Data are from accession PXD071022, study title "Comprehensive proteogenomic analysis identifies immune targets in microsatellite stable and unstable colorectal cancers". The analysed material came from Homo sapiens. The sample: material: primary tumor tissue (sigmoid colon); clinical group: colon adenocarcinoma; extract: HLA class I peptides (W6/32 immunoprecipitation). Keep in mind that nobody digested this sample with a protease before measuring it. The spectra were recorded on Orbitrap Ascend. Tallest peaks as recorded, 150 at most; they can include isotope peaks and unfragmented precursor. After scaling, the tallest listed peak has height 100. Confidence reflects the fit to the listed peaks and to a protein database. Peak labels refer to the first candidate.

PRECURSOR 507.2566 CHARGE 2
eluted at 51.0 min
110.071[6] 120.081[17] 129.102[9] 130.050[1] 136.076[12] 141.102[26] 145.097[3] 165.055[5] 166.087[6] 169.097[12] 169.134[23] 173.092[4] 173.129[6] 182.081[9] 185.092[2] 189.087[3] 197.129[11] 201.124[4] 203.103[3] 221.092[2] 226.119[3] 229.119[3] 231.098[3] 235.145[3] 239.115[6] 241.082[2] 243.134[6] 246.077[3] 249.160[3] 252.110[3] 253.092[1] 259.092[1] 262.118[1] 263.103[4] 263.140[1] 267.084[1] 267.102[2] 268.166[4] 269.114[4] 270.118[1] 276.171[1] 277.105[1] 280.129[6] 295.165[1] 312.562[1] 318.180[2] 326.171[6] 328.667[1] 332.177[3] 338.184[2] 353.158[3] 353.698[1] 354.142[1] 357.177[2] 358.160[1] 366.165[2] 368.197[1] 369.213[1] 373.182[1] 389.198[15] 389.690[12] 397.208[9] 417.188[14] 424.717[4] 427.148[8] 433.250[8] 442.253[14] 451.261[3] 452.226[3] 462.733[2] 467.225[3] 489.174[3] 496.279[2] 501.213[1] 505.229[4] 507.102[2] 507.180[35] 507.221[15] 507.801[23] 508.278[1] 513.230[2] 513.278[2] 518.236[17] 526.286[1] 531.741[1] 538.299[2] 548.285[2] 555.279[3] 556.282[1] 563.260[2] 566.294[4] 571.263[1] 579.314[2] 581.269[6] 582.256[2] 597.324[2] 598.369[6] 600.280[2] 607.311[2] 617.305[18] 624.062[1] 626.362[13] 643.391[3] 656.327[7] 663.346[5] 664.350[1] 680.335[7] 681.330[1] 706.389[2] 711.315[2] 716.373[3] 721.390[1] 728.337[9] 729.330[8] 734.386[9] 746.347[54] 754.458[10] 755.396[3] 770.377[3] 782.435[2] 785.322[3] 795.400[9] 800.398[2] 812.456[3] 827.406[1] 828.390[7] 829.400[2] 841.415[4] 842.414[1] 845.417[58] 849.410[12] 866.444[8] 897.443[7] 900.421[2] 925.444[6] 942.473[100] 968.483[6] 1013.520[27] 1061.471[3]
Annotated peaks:
  166.087 y1 +F
  280.129 y2 +N
  417.188 y3 +H
  518.236 y4 +T
  617.305 y5 +V
  746.347 y6 +E
  845.417 y7 +V
  942.473 y8 +P
  169.097 b2 +AP
  268.166 b3 +V
  397.208 b4 +E
  496.279 b5 +V
  597.324 b6 +T
  734.386 b7 +H
  424.717 b8++ +N
  262.118 y2-H2O
  263.103 y2-NH3
  501.213 y4-NH3
  600.280 y5-NH3
  728.337 y6-H2O
  827.406 y7-H2O
  828.390 y7-NH3
  925.444 y8-NH3
  462.733 y8-H2O++
  579.314 b6-H2O
  716.373 b7-H2O
  141.102 a2
  369.213 a4
  706.389 a7
  169.134 int PV-CO
  173.129 int VT-CO
  197.129 int PV
  201.124 int VT
  229.119 int VE
  239.115 int TH
  252.110 int HN
  326.171 int PVE
  338.184 int VTH
  353.158 int THN
  452.226 int VTHN
  467.225 int EVTH
  526.286 int PVEVT
  663.346 int PVEVTH
  110.071 immonium H
  120.081 immonium F
  664.350 int PVEVTH iso1
  829.400 y7-NH3 iso1
Putative IDs:
#1 APVEVTHNF 99%
Mods: none | Calculated mass: 1012.4978 Da | Precursor mass error: +0.8 ppm | Intensity explained: 53% | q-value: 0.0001 | Protein: Regulator of nonsense transcripts 1 (UPF1, Q92900) | Location: 412-420 | Taxon: Homo sapiens | Residues whose order the peaks leave open: none